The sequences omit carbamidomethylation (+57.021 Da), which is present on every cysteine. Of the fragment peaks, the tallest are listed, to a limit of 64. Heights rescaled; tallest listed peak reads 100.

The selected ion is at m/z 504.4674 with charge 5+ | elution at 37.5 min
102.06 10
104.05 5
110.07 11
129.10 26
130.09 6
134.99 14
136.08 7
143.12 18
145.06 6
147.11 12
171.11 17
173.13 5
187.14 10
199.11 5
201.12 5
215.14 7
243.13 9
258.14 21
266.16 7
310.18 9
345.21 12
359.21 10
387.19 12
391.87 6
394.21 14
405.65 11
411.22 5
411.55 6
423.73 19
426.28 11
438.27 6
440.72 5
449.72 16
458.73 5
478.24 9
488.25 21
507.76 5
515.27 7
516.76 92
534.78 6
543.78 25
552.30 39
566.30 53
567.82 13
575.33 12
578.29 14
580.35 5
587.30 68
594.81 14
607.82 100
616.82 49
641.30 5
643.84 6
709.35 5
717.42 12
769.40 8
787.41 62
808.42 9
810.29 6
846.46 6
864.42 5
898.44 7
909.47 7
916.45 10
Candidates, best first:
#1 AVRVPGHEEGVTISGLEPDHKYK (firm, 99%)
Modifications: none
Molecular formula: C111H176N32O35
Precursor mass error: +1.2 ppm
Cleavages seen: 18 of 22
Measured neutral mass: 2517.301 Da
Peak labels: imm E = 102.06 | imm H = 110.07 | y(1)-H2O = 129.10 | y(1)-NH3 = 130.09 | imm Y = 136.08 | a(2) = 143.12 | SG internal = 145.06 | y(1) = 147.11 | b(2) = 171.11 | VT-CO internal = 173.13 | TI-CO internal = 187.14 | VT internal = 201.12 | TI internal = 215.14 | LE internal = 243.13 | GVT internal = 258.14 | HK internal = 266.16 | y(2) = 310.18 | b(7)++ = 359.21 | EGVT internal = 387.19 | y(10)+++ = 391.87 | y(6)++ = 394.21 | b(12)+++ = 411.55 | b(8)++ = 423.73 | b(4) = 426.28 | y(3) = 438.27 | y(7)-H2O++ = 449.72 | y(7)++ = 458.73 | PDHK internal = 478.24 | b(9)++ = 488.25 | b(10)-H2O++ = 507.76 | y(8)++ = 515.27 | b(10)++ = 516.76 | y(9)-H2O++ = 534.78 | y(9)++ = 543.78 | b(11)++ = 566.30 | y(4) = 575.33 | y(10)-H2O++ = 578.29 | b(6) = 580.35 | y(10)++ = 587.30 | b(12)-H2O++ = 607.82 | b(12)++ = 616.82 | PDHKY internal = 641.30 | y(11)++ = 643.84 | b(7) = 717.42 | y(6)-H2O = 769.40 | y(6) = 787.41 | b(8) = 846.46 | y(7)-H2O = 898.44 | y(7) = 916.45

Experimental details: The sample comes from Homo sapiens. The sample: run type: fraction series; material: ureter tissue; clinical group: healthy; extract: whole tissue protein extract, OFFGel isoelectric focusing prefractionation, tryptic digest; method: Q Exactive, 120 min reversed-phase gradient, DDA; fraction: OFFGel fraction 2. Digestion was done with trypsin. The method of fragmentation was HCD.